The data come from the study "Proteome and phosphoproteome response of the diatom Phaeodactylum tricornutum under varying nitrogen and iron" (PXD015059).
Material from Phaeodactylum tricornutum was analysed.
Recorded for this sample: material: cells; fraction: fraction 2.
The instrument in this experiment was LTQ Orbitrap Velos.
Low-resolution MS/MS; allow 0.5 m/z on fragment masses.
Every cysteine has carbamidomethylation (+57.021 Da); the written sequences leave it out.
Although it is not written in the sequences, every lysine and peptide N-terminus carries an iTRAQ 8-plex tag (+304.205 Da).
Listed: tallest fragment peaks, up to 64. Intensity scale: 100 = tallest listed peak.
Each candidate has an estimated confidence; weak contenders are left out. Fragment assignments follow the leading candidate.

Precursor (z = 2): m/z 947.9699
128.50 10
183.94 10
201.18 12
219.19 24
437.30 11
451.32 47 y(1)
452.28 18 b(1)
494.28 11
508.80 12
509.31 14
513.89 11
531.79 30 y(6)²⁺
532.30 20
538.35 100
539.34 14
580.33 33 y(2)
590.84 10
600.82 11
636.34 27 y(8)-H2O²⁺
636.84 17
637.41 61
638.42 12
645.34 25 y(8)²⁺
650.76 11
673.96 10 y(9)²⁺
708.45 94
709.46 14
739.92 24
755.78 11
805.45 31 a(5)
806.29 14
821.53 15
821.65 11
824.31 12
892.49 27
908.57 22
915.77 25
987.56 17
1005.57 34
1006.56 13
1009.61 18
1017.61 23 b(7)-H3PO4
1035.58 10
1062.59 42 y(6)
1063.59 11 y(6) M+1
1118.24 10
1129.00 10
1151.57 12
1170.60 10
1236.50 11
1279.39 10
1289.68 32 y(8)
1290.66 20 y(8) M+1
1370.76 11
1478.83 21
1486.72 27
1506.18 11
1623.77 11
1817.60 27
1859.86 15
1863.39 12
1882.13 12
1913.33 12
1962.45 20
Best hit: FPGNLDS(ph)AEEK, 99%
Mods: phosphorylation on S7 | Backbone bonds with an ion: 6 of 10 | Measured neutral mass: 1893.925 Da